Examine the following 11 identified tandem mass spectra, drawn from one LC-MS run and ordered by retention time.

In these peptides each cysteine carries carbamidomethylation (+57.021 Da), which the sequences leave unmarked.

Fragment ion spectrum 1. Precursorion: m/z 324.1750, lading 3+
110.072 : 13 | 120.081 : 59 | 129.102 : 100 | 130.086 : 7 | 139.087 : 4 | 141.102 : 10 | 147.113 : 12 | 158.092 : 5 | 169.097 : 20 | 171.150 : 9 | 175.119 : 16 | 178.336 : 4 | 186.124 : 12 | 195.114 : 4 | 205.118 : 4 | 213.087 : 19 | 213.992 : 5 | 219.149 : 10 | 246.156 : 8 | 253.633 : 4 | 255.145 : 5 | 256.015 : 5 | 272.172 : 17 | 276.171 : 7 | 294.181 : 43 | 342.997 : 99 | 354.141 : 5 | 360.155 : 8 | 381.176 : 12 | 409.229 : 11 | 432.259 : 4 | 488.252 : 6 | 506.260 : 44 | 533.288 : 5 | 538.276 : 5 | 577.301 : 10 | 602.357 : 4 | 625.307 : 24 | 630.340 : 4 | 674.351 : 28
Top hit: FVVSEHPR
Estimated probability: 0.99
Theoretical neutral mass: 969.5032 Da
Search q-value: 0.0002
Observed mass: 969.503 Da
Explained peaks: y(1) (175.119), y(2) (272.172), y(3) (409.229), y(3) 2+ (205.118), y(4) (538.276), y(5) (625.307), y(1)-NH3 (158.092), y(2)-NH3 (255.145), a(2) (219.149), int(SEH) (354.141), imm H (110.072), imm F (120.081)

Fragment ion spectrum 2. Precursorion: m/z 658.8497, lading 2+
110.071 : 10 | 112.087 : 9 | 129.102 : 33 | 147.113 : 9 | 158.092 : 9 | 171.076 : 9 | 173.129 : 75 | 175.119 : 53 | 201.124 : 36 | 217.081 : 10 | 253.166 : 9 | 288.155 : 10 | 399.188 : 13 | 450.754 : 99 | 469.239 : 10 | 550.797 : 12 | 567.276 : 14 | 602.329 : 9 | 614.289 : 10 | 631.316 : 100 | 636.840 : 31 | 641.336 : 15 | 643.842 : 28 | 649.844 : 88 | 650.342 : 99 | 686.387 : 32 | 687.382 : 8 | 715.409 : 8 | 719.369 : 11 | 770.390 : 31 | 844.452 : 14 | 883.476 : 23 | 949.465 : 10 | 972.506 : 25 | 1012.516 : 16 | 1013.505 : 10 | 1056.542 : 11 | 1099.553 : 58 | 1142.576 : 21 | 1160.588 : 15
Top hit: SLSELRPNGTSR
Estimated probability: 0.90
Theoretical neutral mass: 1315.6844 Da
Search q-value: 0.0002
Observed mass: 1315.685 Da
Explained peaks: y(1) (175.119), y(6) (631.316), y(8) 2+ (450.754), b(2) (201.124), b(3) (288.155), b(6) (686.387), b(11) (1142.576), y(1)-NH3 (158.092), y(6)-NH3 (614.289), y(7)-NH3 (770.390), y(8)-NH3 (883.476), y(9)-NH3 (1012.516), y(10)-NH3 (1099.553), b(4)-H2O (399.188), b(9)-NH3 2+ (469.239), a(2) (173.129), parent-H2O 2+ (649.844), parent-NH3 2+ (650.342), int(SE) (217.081), imm R-NH3 (112.087)

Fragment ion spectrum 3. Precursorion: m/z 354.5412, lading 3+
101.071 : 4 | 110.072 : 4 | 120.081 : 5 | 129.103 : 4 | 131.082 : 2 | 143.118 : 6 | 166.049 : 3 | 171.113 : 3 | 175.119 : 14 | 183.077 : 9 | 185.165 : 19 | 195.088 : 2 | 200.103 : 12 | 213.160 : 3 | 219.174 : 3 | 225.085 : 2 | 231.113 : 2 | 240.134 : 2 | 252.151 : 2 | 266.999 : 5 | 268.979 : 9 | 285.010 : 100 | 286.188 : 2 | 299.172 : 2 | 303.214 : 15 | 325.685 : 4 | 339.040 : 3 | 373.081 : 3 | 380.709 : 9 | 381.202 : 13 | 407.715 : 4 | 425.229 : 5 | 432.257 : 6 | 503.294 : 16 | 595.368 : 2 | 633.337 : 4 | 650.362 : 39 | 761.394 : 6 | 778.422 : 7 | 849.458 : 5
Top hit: LVAQFAEKR
Estimated probability: 0.99
Theoretical neutral mass: 1060.6029 Da
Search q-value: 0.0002
Observed mass: 1060.602 Da
Explained peaks: y(1) (175.119), y(2) (303.214), y(3) (432.257), y(4) (503.294), y(4) 2+ (252.151), y(5) (650.362), y(5) 2+ (325.685), y(6) (778.422), y(7) (849.458), y(7) 2+ (425.229), b(2) (213.160), y(2)-NH3 (286.188), y(5)-NH3 (633.337), y(6)-NH3 (761.394), y(6)-H2O 2+ (380.709), y(6)-NH3 2+ (381.202), a(2) (185.165), int(VA-CO) (143.118), int(VA) (171.113), int(AQ) (200.103), int(VAQ) (299.172), imm Q (101.071), imm F (120.081)

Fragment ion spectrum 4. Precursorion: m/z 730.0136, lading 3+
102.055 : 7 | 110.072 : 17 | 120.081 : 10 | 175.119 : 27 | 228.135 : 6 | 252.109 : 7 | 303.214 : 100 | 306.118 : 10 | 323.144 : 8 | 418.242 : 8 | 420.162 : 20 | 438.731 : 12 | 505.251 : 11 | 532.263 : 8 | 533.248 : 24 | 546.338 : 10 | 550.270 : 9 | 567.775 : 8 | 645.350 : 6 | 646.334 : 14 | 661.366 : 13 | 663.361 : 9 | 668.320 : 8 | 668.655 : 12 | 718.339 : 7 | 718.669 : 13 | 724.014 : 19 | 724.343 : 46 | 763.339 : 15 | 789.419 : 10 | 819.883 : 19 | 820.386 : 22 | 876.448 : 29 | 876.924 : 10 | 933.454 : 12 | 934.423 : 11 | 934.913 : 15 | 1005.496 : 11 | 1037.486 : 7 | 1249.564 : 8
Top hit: QGHNILFEDEESQDKDKR
Estimated probability: 0.99
Theoretical neutral mass: 2187.0192 Da
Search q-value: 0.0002
Observed mass: 2187.019 Da
Explained peaks: y(1) (175.119), y(2) (303.214), y(3) (418.242), y(4) (546.338), y(5) (661.366), y(6) (789.419), y(7) (876.448), y(7) 2+ (438.731), y(8) (1005.496), y(9) 2+ (567.775), y(10) (1249.564), y(12) 2+ (763.339), y(13) 2+ (819.883), y(15) 2+ (933.454), y(16) 3+ (668.320), b(3) (323.144), b(5) (550.270), b(6) (663.361), b(3)-NH3 (306.118), b(4)-NH3 (420.162), b(5)-H2O (532.263), b(5)-NH3 (533.248), b(6)-H2O (645.350), b(6)-NH3 (646.334), b(9)-NH3 (1037.486), b(16)-H2O 2+ (934.423), b(16)-NH3 2+ (934.913), parent-H2O 3+ (724.014), parent-NH3 3+ (724.343), int(NI) (228.135), int(HN) (252.109), imm E (102.055), imm H (110.072), imm F (120.081), y(16) 3+ 13C (668.655), y(13) 2+ 13C (820.386)

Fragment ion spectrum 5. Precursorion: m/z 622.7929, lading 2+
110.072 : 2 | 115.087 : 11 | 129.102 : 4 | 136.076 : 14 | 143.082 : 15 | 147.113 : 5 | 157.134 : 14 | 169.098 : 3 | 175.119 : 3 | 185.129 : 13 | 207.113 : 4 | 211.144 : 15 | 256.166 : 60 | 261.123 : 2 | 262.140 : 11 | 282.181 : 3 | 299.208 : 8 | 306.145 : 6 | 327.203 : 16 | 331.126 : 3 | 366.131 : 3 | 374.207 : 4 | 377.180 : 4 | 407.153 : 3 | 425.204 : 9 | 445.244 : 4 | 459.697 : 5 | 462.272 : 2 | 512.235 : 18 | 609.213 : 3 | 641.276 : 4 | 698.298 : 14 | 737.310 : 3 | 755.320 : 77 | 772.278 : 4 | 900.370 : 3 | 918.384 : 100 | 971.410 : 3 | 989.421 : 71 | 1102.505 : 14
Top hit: AALAYGGESYDK
Estimated probability: 0.99
Theoretical neutral mass: 1243.5721 Da
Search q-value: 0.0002
Observed mass: 1243.571 Da
Explained peaks: y(1) (147.113), y(2) (262.140), y(3) (425.204), y(4) (512.235), y(5) (641.276), y(6) (698.298), y(7) (755.320), y(8) (918.384), y(8) 2+ (459.697), y(9) (989.421), y(10) (1102.505), b(2) (143.082), b(3) (256.166), b(4) (327.203), y(1)-H2O (129.102), y(7)-H2O (737.310), y(8)-H2O (900.370), y(9)-H2O (971.410), a(2) (115.087), a(4) (299.208), int(AL-CO) (157.134), int(AL) (185.129), int(GGES) (331.126), int(SYD) (366.131), imm Y (136.076)

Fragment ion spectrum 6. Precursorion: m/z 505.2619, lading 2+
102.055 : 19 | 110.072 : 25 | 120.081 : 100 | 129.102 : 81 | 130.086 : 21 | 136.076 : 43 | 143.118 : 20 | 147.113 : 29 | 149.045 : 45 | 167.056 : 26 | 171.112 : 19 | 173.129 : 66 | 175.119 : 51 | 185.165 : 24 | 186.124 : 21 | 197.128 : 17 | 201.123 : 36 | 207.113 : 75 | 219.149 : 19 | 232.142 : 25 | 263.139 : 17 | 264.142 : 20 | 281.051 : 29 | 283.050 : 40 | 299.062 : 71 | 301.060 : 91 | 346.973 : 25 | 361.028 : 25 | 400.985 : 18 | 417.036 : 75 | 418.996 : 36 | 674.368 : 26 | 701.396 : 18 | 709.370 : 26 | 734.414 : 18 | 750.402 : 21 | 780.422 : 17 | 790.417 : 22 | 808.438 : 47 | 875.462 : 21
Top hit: TGLM[+15.9949]M[+15.9949]LVGR
Estimated probability: 0.90
Theoretical neutral mass: 1008.5096 Da
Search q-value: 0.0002
Observed mass: 1008.509 Da
Explained peaks: y(1) (175.119), y(2) (232.142), y(6)-CH4SO (674.368)

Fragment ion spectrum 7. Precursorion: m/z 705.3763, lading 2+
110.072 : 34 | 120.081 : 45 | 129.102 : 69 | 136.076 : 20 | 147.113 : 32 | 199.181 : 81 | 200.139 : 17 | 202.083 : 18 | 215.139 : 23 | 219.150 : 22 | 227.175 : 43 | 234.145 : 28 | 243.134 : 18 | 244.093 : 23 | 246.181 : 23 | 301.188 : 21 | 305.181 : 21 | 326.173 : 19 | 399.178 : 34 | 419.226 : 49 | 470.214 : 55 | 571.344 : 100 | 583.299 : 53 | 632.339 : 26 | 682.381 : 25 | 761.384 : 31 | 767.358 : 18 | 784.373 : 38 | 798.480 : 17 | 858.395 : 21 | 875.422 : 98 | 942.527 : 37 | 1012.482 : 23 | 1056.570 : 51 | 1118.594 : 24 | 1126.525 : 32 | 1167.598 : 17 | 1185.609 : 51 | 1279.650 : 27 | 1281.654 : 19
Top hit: KYNSQDILFGPK
Estimated probability: 0.90
Theoretical neutral mass: 1408.7351 Da
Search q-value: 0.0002
Observed mass: 1408.738 Da
Explained peaks: y(1) (147.113), y(3) (301.188), y(10) (1118.594), y(11) (1281.654), y(1)-H2O (129.102), imm F (120.081), imm Y (136.076)

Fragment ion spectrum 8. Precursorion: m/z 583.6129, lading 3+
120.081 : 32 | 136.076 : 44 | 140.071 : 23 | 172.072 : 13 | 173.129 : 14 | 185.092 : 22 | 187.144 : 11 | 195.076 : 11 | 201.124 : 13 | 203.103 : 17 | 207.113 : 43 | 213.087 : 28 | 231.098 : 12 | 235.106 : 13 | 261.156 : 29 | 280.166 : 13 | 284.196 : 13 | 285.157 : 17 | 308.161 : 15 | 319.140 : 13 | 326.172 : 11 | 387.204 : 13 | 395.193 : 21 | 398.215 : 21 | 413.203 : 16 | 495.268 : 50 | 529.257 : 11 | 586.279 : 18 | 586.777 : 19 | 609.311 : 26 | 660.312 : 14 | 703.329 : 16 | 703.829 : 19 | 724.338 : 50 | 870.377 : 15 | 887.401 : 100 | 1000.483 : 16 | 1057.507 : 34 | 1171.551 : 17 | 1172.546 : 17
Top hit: ETLSFNGLYDNPHNK
Estimated probability: 0.99
Theoretical neutral mass: 1747.8166 Da
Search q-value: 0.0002
Observed mass: 1747.817 Da
Explained peaks: y(2) (261.156), y(3) (398.215), y(4) (495.268), y(5) (609.311), y(6) (724.338), y(7) (887.401), y(8) (1000.483), y(9) (1057.507), y(9) 2+ (529.257), y(10) (1171.551), y(10) 2+ (586.279), y(12) 2+ (703.329), b(2) (231.098), y(7)-NH3 (870.377), b(2)-H2O (213.087), b(3)-H2O (326.172), b(4)-H2O (413.203), a(2) (203.103), int(NG) (172.072), int(LS-CO) (173.129), int(LS) (201.124), int(SF-CO) (207.113), int(SF) (235.106), int(NGL) (285.157), int(FNG) (319.140), imm F (120.081), imm Y (136.076), y(10) 2+ 13C (586.777), y(12) 2+ 13C (703.829), y(10) 13C (1172.546)

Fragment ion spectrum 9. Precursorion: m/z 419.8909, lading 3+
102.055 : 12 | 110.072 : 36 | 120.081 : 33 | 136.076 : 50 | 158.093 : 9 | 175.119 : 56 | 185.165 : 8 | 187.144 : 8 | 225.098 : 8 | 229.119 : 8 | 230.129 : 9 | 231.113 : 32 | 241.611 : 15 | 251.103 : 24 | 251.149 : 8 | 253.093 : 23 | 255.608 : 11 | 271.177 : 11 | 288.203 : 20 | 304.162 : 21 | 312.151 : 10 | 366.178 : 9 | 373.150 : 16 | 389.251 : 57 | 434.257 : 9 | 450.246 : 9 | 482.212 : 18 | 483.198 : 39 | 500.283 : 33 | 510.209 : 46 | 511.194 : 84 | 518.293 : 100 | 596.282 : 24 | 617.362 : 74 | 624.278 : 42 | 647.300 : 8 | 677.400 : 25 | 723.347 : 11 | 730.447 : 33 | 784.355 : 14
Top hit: QFDHLVETLR
Estimated probability: 0.99
Theoretical neutral mass: 1256.6513 Da
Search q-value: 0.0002
Observed mass: 1256.651 Da
Explained peaks: y(1) (175.119), y(2) (288.203), y(3) (389.251), y(4) (518.293), y(5) (617.362), y(6) (730.447), y(7) 2+ (434.257), y(1)-NH3 (158.093), y(2)-NH3 (271.177), y(4)-H2O (500.283), b(3)-H2O (373.150), b(4)-H2O (510.209), b(4)-NH3 (511.194), b(4)-H2O 2+ (255.608), b(5)-NH3 (624.278), b(5)-H2O 2+ (312.151), b(6)-NH3 (723.347), int(DH-CO) (225.098), int(VE) (229.119), int(HL) (251.149), int(DH) (253.093), int(DHL) (366.178), imm E (102.055), imm H (110.072), imm F (120.081)

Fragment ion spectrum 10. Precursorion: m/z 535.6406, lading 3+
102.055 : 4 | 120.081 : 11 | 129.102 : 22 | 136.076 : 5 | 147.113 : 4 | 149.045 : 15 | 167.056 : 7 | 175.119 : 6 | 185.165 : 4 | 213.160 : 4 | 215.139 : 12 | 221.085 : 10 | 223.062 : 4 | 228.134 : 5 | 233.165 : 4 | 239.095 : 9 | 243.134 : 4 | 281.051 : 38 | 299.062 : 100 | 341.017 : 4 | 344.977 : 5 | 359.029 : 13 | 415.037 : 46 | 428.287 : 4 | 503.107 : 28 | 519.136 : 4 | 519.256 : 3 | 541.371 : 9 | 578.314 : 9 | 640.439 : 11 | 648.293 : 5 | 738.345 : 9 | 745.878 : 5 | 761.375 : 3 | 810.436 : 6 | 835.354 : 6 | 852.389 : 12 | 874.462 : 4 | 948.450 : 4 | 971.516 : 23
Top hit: SKLVLVLNCGSSSLK
Estimated probability: 0.90
Theoretical neutral mass: 1603.8967 Da
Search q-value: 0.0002
Observed mass: 1603.900 Da
Explained peaks: y(1) (147.113), y(6) (578.314), y(7) (738.345), y(8) (852.389), b(4) (428.287), b(5) (541.371), b(6) (640.439), y(1)-H2O (129.102), y(8)-NH3 (835.354), y(9)-NH3 (948.450)

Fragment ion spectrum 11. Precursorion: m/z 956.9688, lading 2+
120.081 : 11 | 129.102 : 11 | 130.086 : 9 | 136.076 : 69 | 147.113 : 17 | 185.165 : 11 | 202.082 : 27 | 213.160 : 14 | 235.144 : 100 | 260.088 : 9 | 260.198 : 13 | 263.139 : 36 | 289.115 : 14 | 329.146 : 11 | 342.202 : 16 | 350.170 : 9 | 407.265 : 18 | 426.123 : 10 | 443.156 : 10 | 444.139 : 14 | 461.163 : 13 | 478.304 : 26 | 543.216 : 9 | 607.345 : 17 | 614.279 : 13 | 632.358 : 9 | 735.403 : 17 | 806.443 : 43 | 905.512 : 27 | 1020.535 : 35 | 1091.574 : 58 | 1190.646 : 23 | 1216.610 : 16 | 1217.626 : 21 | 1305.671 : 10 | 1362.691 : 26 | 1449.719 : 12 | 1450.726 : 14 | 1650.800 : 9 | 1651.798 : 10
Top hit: YVSNSGDVADVAQEAFIK
Estimated probability: 0.99
Theoretical neutral mass: 1911.9214 Da
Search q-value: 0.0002
Observed mass: 1911.923 Da
Explained peaks: y(1) (147.113), y(2) (260.198), y(3) (407.265), y(4) (478.304), y(5) (607.345), y(6) (735.403), y(7) (806.443), y(8) (905.512), y(9) (1020.535), y(10) (1091.574), y(11) (1190.646), y(12) (1305.671), y(13) (1362.691), y(14) (1449.719), y(16) (1650.800), b(2) (263.139), b(3) (350.170), y(1)-H2O (129.102), y(1)-NH3 (130.086), a(2) (235.144), int(SN) (202.082), int(SGD) (260.088), int(SNS) (289.115), int(AQE) (329.146), imm F (120.081), imm Y (136.076), y(14) 13C (1450.726), y(16) 13C (1651.798)

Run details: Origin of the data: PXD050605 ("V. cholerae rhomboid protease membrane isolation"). The sample derives from Vibrio cholerae O1 biovar El Tor str. N16961. Recorded for this sample: strain: N16961; material: membrane fraction; fraction: gel band 10. The proteins underwent trypsin digestion. Instrument used: Orbitrap Fusion Lumos.